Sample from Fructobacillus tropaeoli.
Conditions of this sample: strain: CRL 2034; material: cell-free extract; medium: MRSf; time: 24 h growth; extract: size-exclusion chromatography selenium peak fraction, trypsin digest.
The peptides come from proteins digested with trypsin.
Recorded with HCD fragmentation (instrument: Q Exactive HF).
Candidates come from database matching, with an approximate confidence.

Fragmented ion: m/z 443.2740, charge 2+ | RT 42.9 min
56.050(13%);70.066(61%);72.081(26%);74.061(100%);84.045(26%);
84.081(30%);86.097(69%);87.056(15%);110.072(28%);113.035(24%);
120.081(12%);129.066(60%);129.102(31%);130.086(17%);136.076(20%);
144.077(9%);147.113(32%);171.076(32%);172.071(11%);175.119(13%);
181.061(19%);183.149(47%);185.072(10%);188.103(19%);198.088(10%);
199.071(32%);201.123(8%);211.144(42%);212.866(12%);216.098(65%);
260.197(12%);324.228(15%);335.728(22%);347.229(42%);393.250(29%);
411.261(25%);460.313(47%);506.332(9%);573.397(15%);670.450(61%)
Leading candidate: TNPIISLK - very high, 99%
PTMs: none | Calculated monoisotopic mass: 884.5331 Da | Error: +0.4 ppm | Backbone bonds with an ion: 6 of 7 | Observed mass: 884.533 Da | Residues whose order the peaks leave open: T1-N2
Labelled peaks: imm(P) 70.066 | a1+ 74.061 | imm(K-NH3) 84.081 | imm(L/I) 86.097 | imm(N) 87.056 | y1-H2O+ 129.102 | y1-NH3+ 130.086 | y1+ 147.113 | PI-CO internal 183.149 | a2+ 188.103 | b2-H2O+ 198.088 | b2-NH3+ 199.071 | IS internal 201.123 | PI internal 211.144 | b2+ 216.098 | y2+ 260.197 | PII internal 324.228 | y6++ 335.728 | y3+ 347.229 | PIIS internal 411.261 | y4+ 460.313 | y5+ 573.397 | y6+ 670.450